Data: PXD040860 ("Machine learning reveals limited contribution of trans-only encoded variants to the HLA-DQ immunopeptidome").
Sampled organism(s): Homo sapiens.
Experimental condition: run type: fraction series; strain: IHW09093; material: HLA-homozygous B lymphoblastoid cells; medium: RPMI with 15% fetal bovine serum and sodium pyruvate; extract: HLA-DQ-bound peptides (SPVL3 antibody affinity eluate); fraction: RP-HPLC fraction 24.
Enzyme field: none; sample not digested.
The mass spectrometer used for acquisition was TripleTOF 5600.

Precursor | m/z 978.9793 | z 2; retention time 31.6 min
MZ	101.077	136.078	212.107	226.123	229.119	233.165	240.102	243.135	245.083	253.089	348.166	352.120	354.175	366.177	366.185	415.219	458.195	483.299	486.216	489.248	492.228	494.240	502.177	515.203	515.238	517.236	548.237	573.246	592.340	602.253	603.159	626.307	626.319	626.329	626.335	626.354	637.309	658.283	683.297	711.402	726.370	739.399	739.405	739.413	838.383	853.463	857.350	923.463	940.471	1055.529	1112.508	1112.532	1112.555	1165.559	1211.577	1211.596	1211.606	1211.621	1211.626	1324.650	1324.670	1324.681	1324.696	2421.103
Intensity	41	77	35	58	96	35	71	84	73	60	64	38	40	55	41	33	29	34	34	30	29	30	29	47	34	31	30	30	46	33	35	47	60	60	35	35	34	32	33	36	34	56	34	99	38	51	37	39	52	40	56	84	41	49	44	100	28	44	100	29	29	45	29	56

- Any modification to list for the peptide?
  None to report.

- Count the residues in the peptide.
  17 residues.

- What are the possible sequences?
  - FILHDINSDGVLDEQEL - 99%

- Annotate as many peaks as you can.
  m/z 626.329: b5
m/z 739.413: b6
m/z 853.463: b7
m/z 940.471: b8
m/z 1055.529: b9
m/z 1112.532: b10
m/z 1211.606: b11
m/z 1324.696: b12
m/z 243.135: y2-18
m/z 923.463: b8-17
m/z 233.165: a2
m/z 366.177: LHD internal
m/z 486.216: LDEQ internal
m/z 502.177: DEQE internal

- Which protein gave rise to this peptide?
  Nucleobindin-1 (NUCB1, Q02818), residues 249 to 265.

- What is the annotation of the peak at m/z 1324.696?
  The ion observed at m/z 1324.696 is b12. It represents the first 12 residues (FILHDINSDGVL), charge 1+.

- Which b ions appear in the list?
  b5, b6, b7, b8, b9, b10, b11 and b12.

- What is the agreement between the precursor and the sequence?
  -1.8 ppm, based on a calculated m/z of 978.9811.